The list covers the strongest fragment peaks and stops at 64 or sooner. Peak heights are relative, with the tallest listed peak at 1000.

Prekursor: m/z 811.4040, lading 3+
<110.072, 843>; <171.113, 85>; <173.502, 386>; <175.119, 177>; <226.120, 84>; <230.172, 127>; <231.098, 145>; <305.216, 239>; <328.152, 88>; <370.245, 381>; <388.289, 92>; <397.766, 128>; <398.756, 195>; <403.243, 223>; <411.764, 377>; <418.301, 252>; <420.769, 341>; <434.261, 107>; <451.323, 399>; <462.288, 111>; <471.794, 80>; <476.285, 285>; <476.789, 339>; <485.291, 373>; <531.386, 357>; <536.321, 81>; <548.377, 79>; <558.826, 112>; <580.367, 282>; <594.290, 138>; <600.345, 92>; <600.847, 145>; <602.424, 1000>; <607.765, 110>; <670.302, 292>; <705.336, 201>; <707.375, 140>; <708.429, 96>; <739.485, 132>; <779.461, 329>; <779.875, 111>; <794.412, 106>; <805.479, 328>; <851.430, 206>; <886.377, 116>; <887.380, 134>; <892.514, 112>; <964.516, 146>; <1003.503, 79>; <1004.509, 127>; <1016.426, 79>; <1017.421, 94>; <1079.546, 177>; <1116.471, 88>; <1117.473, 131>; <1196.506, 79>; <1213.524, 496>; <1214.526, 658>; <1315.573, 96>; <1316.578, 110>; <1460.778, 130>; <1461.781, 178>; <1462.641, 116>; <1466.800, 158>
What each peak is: 451.323 -> y1; 805.479 -> y4; 580.367 -> y2; 305.216 -> cleaved tag; 403.243 -> y4++; 851.430 -> b5; 1079.546 -> b7; 964.516 -> b6; 707.375 -> b3; 594.290 -> b2; 892.514 -> y5; 434.261 -> b1; 794.412 -> b4; 708.429 -> y3
Putative peptide: [TMTpro]-EC[Carbamidomethyl]LSGLDSNEMSPQEK[TMTpro]
Est. probability: 99%
Modified residues: a TMTpro tag on the N-terminus, carbamidomethylation on C2 and a TMTpro tag on K16
Mass error: +1.9 ppm
Matched intensity: 20%
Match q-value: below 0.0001
Taxon: Mus musculus
Neutral mass: 2431.190 Da

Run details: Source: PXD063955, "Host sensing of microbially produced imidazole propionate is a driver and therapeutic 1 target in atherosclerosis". Sample source (organism): Mus musculus. The study tests whether the microbial metabolite imidazole propionate (ImP) drives atherosclerosis through the imidazoline-1 receptor in myeloid cells. Mouse bone marrow-derived macrophages and embryonic fibroblasts were treated in vitro with or without ImP (10 µM), with or without the receptor antagonist AGN192403, for 3 h, then analysed by proteomics and phosphoproteomics. Protein digestion was performed with trypsin. The instrument in this experiment was Orbitrap Fusion; ions were fragmented by HCD.